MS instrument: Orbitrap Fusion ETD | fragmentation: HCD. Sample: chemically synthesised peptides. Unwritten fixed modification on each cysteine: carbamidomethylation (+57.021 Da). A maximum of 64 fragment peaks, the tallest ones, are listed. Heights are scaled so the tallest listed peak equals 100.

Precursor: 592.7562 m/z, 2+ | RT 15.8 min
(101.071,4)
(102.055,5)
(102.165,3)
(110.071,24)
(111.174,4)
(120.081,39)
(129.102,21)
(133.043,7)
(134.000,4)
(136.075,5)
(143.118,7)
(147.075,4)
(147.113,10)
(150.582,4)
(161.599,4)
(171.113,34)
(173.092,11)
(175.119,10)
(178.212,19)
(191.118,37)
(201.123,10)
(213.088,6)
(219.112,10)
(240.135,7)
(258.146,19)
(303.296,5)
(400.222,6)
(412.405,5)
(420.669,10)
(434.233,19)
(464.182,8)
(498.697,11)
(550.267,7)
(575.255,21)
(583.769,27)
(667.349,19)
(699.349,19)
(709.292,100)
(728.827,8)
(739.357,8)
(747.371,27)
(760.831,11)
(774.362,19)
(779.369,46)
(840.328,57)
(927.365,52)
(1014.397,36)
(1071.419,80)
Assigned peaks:
175.119 y1 +R
434.233 y4 +STA
709.292 y6 +DC
840.328 y7 +M
420.669 y7++
927.365 y8 +S
464.182 y8++
1014.397 y9 +S
1071.419 y10 +G
171.113 b2 +LG
258.146 b3 +S
498.697 y9-H2O++
240.135 b3-H2O
143.118 a2
173.092 TA internal
133.043 imm C(cam)
Rank 1: LGSSMDCSTAR
Confidence: secure
Explained intensity: 52%
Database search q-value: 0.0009
Measured neutral mass: 1183.498 Da
Specificity: one end was not made by the enzyme
Order not shown by the fragments: D6-C7, S8-A10